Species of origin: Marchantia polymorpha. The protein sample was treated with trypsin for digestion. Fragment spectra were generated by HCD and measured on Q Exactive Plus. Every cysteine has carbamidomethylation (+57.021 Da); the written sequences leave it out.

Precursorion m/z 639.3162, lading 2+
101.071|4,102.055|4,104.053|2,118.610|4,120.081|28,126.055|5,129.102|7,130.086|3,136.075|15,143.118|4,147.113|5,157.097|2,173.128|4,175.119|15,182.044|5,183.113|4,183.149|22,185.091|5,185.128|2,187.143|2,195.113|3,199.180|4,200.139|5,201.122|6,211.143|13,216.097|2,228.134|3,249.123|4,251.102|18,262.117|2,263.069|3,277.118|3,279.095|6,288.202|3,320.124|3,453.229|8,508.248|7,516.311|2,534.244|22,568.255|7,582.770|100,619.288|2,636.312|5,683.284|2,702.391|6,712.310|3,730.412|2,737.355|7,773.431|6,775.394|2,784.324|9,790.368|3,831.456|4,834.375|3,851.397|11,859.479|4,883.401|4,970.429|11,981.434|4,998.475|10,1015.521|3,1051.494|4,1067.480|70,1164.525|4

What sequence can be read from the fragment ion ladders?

Precursor neutral mass is 1276.618 Da (m/z 639.3162, charge state 2+).

y series, reading in from the C-terminus, initial value water plus a proton (19.018):
y1 175.119: +156.101 = R
y3 453.229: +278.110 = a gap that could be D + Y, or F + M
y4 568.255: +115.026 = D
y5 683.284: +115.029 = D
y6 784.324: +101.040 = T
y7 883.401: +99.077 = V
y8 970.429: +87.028 = S
y9 1067.480: +97.051 = P
y10 1164.525: +97.045 = P
Final y -> MH+: 113.10 = L/I

Result: LPPSVTDD[gap 278.110]R, incomplete where a mass is shown. L stands for leucine or isoleucine, which have the same mass.

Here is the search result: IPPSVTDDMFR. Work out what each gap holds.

- MF: calculated 278.109, observed 278.110
Whole peptide: calculated 1276.612 Da, measured 1276.618.

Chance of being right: 99%
Labelled peaks:
mz,ion
104.053,imm M
120.081,imm F
157.097,PS-28 internal
173.128,VT-28 internal
175.119,y1
183.113,VT-18 internal
183.149,a2
185.091,PS internal
195.113,PP internal
201.122,VT internal
211.143,b2
453.229,y3
534.244,y9^2+
568.255,y4
582.770,y10^2+
683.284,y5
784.324,y6
883.401,y7
970.429,y8
1067.480,y9
1164.525,y10